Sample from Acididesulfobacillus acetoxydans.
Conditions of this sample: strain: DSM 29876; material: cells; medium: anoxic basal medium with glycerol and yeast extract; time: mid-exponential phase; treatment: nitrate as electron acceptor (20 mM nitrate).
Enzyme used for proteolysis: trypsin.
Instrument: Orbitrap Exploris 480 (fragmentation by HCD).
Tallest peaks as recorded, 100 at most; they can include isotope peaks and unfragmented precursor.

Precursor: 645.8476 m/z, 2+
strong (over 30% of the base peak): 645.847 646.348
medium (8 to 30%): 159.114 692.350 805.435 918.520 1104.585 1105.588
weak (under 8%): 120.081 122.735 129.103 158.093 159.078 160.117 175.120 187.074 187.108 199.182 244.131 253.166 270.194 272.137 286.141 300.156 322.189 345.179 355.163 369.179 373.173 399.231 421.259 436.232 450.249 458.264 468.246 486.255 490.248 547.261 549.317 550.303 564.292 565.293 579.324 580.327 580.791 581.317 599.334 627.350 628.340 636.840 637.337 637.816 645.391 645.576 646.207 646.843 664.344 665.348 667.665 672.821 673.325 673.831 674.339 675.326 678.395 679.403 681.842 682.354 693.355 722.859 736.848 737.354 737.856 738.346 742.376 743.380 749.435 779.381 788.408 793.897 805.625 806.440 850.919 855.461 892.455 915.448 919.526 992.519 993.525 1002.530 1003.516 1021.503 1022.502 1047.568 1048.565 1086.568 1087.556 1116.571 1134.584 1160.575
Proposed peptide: LREIDDLFGGR
Posterior probability: 99%
Also possible: none close
Mods: none
Elemental formula: C56H91N17O18
Calculated mass: 1289.6728 Da
Matched intensity: 49%
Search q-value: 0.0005
Source protein: Alanine dehydrogenase (DEACI_2540, A0A8S0WGR0)
Residues: 203-213
Peak assignments: {"175.120": "y1 +R", "436.232": "y4 +FGG", "549.317": "y5 +L", "664.344": "y6 +D", "892.455": "y8 +ID", "1021.503": "y9 +E", "270.194": "b2 +LR", "627.350": "b5 +EID", "742.376": "b6 +D", "855.461": "b7 +L", "1002.530": "b8 +F", "1116.571": "b10 +GG", "158.093": "y1-NH3", "272.137": "y3-NH3", "1160.575": "y10-NH3", "580.791": "y10-NH3^2", "253.166": "b2-NH3", "636.840": "precursor-H2O^2", "637.337": "precursor-NH3^2", "645.847": "precursor^2", "120.081": "imm. F", "646.348": "precursor^2 isotope", "646.843": "precursor^2 2nd isotope", "665.348": "y6 isotope", "743.380": "b6 isotope", "1022.502": "y9 isotope"}
Likely interfering peptide: SVGELLQNQFR (2+), giving b2 187.108, b3 244.131, y2 322.189, b4 373.173, y3 450.249, b5 486.255, y4 564.292, y5 692.350, y6 805.435, y7 918.520, y8 1047.568, y9 1104.585